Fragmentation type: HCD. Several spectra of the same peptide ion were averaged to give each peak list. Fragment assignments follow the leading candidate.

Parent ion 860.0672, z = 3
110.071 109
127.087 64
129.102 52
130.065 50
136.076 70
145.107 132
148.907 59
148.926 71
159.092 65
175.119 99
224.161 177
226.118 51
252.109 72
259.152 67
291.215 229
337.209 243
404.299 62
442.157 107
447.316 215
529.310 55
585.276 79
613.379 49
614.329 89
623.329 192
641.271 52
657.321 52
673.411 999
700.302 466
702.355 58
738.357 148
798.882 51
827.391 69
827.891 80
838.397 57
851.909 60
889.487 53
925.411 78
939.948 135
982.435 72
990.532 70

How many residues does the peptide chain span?
Length: 19 residues.

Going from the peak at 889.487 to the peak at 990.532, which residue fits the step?
A difference of 101.045 is observed; it matches threonine (T), residue mass 101.048.

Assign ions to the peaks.
175.119 (y1) | 447.316 (y2) | 224.161 (y2^2) | 673.411 (y4) | 337.209 (y4^2) | 889.487 (y6) | 990.532 (y7) | 657.321 (y9^2) | 798.882 (y11^2) | 827.391 (y12^2) | 939.948 (y14^2) | 259.152 (b1) | 585.276 (b4) | 700.302 (b5) | 925.411 (b7) | 982.435 (b8) | 226.118 (PQ internal) | 442.157 (PDND internal) | 614.329 (DPEK(+144.10) internal) | 136.076 (imm Y) | 159.092 (imm W) | 145.107 (whole tag) | 827.891 (y12^2+i)

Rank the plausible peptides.
(+144.10)-NPDNDPQGPWC(+57.02)YTTDPEK(+144.10)R
Reliability: 99%
Close rivals: none

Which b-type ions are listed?
b1, b4, b5, b7 and b8.

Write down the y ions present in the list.
y1, y2, y4, y6, y7, y9, y11, y12 and y14.